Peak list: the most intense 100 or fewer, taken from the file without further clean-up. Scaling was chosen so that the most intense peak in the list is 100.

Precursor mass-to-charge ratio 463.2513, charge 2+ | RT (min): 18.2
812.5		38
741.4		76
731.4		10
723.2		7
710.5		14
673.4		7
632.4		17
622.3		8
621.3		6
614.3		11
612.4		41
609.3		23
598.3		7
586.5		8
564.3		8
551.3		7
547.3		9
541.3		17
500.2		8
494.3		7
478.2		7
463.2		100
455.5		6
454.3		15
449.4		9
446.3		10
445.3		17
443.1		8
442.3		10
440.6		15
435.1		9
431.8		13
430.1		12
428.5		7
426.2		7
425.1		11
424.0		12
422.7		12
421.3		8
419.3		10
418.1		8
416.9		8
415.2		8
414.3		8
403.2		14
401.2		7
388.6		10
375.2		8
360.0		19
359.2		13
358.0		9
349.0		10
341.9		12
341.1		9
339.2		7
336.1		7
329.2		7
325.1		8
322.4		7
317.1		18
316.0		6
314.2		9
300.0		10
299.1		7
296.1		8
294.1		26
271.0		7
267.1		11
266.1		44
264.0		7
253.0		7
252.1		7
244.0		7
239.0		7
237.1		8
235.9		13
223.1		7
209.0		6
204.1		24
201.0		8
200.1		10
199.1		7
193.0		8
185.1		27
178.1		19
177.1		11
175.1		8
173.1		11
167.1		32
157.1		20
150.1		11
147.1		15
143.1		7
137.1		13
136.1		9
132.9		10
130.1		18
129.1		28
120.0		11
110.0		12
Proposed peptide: LAEAVQER[+10.0083]
Certainty: 0.99
Molecular formula: C32[13C]6H66N8[15N]4O14
Precursor error: -2.6 ppm
Cleavages seen: 5 of 7
Protein: eEF1A lysine and N-terminal methyltransferase (METTL13, Q8N6R0)
Location: 242-249
Neutral mass: 924.488 Da
Stretches of unproven order: Q6-R8
Marked peaks:
ion	m/z
a2	157.1
y1-H2O or b2-H2O	167.1
y1 or b2	185.1
y2 or b3	314.2
y3	442.3
precursor-H2O++	454.3
y4	541.3
y5	612.4
y6	741.4
y7	812.5

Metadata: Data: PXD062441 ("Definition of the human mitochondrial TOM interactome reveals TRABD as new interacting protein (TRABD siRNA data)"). Source organism: Homo sapiens. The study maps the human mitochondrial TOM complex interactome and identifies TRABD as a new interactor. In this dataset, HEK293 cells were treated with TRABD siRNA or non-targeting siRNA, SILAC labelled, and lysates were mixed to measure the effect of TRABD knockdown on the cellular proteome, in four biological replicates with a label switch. The sample: strain: HEK293 Flp-In T-REx; material: whole cell lysate; medium: SILAC DMEM high glucose with 10% dialyzed FBS; time: 72 h after siRNA transfection; silac mix: TRABD siRNA versus non-targeting siRNA. The protease here was trypsin. Instrument = Orbitrap Ascend; fragmentation = HCD. Expect fragment mass errors of up to 0.5 m/z.